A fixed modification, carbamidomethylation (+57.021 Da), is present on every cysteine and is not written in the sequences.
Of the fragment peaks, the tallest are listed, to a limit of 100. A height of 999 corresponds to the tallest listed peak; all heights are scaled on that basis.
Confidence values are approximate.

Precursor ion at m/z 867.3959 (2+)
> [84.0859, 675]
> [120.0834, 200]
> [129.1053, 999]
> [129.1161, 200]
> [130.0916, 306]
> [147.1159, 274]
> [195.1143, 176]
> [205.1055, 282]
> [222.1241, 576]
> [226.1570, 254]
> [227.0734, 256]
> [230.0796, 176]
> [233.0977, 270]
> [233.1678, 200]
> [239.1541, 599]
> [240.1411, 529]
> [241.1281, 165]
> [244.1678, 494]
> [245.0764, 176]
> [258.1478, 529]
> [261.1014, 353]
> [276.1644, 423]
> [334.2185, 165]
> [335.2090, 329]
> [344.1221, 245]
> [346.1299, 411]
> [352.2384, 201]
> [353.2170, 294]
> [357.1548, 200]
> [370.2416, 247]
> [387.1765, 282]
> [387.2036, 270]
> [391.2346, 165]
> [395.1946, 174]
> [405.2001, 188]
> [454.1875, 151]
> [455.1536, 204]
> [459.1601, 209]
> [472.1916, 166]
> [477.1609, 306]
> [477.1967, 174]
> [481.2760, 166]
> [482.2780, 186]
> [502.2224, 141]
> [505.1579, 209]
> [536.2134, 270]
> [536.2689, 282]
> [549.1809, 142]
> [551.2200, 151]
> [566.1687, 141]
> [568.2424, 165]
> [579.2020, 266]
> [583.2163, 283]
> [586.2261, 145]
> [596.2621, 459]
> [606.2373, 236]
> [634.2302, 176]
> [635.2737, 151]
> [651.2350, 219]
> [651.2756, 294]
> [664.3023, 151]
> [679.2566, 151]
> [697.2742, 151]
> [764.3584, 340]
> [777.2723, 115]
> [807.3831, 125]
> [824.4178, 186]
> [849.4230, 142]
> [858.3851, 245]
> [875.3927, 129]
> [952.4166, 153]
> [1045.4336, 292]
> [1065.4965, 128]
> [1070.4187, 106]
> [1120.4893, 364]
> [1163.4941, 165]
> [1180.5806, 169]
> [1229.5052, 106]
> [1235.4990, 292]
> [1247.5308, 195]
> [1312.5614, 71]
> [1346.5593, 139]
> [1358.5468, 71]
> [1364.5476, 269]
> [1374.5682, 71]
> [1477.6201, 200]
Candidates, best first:
1. QKIEDNNQLDMEEK, 0.99
Elemental formula: C70H116N20O29S | Mass error: -9.5 ppm | Matched intensity: 24% | Backbone bonds with an ion: 7 of 13 | Precursor neutral mass: 1732.777 Da
Peak labels: 239.1541 b2-H2O; 258.1478 y2-H2O; 352.2384 b3-H2O; 353.2170 b3-NH3; 370.2416 b3; 405.2001 y3; 481.2760 b4-H2O; 505.1579 int DMEE; 634.2302 y5-NH3; 651.2756 y5; 764.3584 y6; 858.3851 prec-H2O++; 875.3927 y7-NH3; 1120.4893 y9; 1180.5806 b10-H2O; 1235.4990 y10; 1312.5614 b11-NH3; 1346.5593 y11-H2O; 1364.5476 y11; 1477.6201 y12

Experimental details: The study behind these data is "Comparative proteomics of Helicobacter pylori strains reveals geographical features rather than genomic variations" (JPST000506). Experimental condition: organism: Helicobacter pylori. The proteins had been digested by trypsin.